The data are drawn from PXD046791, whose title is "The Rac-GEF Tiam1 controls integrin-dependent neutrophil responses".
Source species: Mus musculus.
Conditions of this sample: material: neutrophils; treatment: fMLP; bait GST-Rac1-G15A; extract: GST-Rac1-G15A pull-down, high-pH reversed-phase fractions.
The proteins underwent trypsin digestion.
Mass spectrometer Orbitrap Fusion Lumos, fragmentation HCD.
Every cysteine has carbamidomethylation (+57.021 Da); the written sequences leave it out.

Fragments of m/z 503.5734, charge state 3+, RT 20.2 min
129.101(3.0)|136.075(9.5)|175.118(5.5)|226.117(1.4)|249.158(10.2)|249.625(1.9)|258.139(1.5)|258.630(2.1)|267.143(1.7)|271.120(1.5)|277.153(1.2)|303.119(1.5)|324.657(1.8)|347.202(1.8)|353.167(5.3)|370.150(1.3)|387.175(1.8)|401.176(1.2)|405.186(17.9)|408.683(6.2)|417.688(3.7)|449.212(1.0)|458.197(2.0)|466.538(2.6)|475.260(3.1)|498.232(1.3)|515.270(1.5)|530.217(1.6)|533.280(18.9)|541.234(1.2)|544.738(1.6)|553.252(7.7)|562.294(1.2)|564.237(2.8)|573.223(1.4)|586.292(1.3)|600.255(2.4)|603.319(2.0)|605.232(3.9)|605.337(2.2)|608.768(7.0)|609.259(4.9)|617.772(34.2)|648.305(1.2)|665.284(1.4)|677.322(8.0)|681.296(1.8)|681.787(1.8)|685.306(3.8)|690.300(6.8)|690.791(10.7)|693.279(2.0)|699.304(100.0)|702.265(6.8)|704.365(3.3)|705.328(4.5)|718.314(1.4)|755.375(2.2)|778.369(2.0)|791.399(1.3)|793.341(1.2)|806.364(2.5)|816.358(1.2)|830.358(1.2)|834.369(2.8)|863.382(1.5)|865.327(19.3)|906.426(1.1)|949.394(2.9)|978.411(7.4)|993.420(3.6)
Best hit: GRDEM[+15.9949]LSTQQATR
Reliability: strong
Modified residues: oxidation on M5
Elemental formula: C58H101N21O24S
Monoisotopic mass: 1507.7049 Da
Backbone bonds with an ion: 8 of 12
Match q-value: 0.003
Protein's organism: Mus musculus
Neutral mass: 1507.698 Da
Order not shown by the fragments: G1-E4, A11-T12
Fragment ions:
m/z 175.118: y1
m/z 303.119: b5++
m/z 347.202: y3
m/z 458.197: b4
m/z 475.260: y4
m/z 541.234: b5-CH4SO
m/z 586.292: y5-NH3
m/z 603.319: y5
m/z 605.232: b5
m/z 608.768: b11-NH3++
m/z 704.365: y6
m/z 718.314: b6
m/z 791.399: y7